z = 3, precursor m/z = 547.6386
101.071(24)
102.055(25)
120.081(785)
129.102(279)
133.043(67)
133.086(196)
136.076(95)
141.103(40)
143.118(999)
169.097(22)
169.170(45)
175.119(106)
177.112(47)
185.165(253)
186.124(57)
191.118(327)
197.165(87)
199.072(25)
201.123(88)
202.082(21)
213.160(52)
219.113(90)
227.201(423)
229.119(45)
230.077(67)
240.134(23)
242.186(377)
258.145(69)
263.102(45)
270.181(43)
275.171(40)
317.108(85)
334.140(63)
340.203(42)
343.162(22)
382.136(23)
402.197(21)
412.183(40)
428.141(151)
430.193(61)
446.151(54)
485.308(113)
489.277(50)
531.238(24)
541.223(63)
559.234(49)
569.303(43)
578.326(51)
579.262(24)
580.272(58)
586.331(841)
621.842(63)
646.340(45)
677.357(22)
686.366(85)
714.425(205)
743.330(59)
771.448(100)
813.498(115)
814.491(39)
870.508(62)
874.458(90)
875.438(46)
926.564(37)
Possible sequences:
1. (+57.02)-LVESGGDLVKPGGSLR (0.65)
Explained peaks:
102.055: immonium E
143.118: a1
175.119: y1
202.082: SGG internal
230.077: GGD internal
240.134: GSL-H2O internal
242.186: a2
258.145: GSL internal
270.181: b2
317.108: SGGD internal
343.162: GGDL internal
489.277: y5
569.303: y6-NH3
578.326: y12++
586.331: y6
621.842: y13++
677.357: b14++
686.366: y14++
714.425: y7
813.498: y8
926.564: y9

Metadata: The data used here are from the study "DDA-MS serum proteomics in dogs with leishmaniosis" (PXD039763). Origin (species): Canis lupus familiaris. Experimental condition: material: serum; extract: SCX elution 100 mM NH4HCO3. Proteins were proteolysed with trypsin. Instrument for these spectra: Q Exactive.